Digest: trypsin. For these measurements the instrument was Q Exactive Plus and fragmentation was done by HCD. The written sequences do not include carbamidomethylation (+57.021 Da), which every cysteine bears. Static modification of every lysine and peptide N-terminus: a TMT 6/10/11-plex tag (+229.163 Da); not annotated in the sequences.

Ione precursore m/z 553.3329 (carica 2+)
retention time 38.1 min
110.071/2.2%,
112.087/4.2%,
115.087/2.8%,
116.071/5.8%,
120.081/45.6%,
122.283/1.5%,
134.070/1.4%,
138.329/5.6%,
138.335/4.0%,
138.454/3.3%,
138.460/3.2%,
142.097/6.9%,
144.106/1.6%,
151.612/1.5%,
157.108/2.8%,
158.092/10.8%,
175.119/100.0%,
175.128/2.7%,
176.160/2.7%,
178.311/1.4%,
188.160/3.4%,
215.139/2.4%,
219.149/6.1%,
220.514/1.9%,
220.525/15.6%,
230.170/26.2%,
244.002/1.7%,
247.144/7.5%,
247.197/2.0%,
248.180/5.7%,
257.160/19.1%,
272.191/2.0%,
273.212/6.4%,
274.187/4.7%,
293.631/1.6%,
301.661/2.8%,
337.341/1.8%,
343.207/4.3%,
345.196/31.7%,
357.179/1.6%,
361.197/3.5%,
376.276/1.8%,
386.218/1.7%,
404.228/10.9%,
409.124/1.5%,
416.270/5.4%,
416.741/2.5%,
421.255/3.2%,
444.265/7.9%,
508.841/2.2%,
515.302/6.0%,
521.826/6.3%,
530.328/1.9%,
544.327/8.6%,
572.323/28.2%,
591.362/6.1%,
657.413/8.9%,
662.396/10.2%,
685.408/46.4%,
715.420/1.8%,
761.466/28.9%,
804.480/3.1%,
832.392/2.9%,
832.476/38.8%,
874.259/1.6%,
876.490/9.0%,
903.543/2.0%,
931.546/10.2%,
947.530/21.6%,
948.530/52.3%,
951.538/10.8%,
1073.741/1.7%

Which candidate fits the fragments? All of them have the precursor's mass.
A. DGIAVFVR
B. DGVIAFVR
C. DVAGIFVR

C = DVAGIFVR.

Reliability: confident, 99%
Fragment matches: immonium R-NH3 112.09, immonium F 120.08, y1-H2O 157.11, y1-NH3 158.09, y1 175.12, internal-FV-CO 219.15, whole tag 230.17, internal-FV 247.14, y2-NH3 257.16, y2 274.19, b1 345.20, y3-NH3 404.23, a2 416.27, y3 421.26, b2 444.27, b3 515.30, parent-H2O++ 544.33, b4 572.32, y5 591.36, a5 657.41, y6 662.40, b5 685.41, y7 761.47, a6 804.48, b6 832.48, a7 903.54, b7 931.55